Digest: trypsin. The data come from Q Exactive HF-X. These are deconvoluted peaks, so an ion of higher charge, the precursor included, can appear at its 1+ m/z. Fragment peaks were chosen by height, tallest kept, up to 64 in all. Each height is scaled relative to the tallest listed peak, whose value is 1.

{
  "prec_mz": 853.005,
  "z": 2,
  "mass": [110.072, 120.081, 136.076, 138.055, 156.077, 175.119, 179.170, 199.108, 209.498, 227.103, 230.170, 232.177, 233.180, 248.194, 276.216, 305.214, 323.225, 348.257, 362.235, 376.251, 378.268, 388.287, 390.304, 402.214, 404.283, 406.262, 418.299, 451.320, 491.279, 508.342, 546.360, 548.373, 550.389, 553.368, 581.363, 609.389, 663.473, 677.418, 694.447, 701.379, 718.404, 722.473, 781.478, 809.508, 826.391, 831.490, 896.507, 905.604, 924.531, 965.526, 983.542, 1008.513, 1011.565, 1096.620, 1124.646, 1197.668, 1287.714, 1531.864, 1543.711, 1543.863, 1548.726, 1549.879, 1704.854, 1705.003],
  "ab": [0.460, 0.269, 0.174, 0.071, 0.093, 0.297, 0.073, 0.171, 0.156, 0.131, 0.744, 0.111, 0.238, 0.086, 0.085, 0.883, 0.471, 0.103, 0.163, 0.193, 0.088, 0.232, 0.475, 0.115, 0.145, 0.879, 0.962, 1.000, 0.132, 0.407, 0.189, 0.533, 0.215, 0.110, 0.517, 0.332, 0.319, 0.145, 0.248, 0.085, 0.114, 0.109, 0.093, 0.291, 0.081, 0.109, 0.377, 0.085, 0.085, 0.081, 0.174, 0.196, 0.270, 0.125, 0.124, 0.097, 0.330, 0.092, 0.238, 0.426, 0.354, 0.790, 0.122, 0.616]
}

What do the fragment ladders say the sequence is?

Precursor: m/z 853.005; charge: 2+; neutral mass: 1703.995 Da.

From a start of water plus a proton (19.018), the y ions read from the C-terminal end:
y1 451.320: +432.302 = K(+304.21)
y2 508.342: +57.022 = G
y3 609.389: +101.047 = T
y4 722.473: +113.084 = L/I
y5 809.508: +87.035 = S
y6 924.531: +115.023 = D
y7 1011.565: +87.034 = S
y8 1124.646: +113.081 = L/I
y9 1287.714: +163.068 = Y
Delta mass, final y ion to intact peptide (MH+): 417.29 = L/I with the terminal +304.21

b series | from N-terminus | start H+ (1.007):
b1 418.299: +417.292 = L/I with the terminal +304.21
b2 581.363: +163.064 = Y
b3 694.447: +113.084 = L/I
b4 781.478: +87.031 = S
b5 896.507: +115.029 = D
b6 983.542: +87.035 = S
b7 1096.620: +113.078 = L/I
b8 1197.668: +101.048 = T
Step from the last b ion to MH+ less water: 489.32 = a gap (could be G + K(+304.21), in either order)

The match is [+304.2071]-IYLSDSLTGK[+304.2071] (calculated mass 1703.995 Da). These steps cannot tell L from I.

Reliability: secure
Peak annotations:
  136.076 Imm-Y
  305.214 cleaved tag
  390.304 a1
  418.299 b1
  451.320 y1
  508.342 y2
  553.368 a2
  581.363 b2
  609.389 y3
  694.447 b3
  722.473 y4
  781.478 b4
  809.508 y5
  896.507 b5
  924.531 y6
  965.526 b6-H2O
  983.542 b6
  1011.565 y7
  1096.620 b7
  1124.646 y8
  1197.668 b8
  1287.714 y9
  1705.003 precursor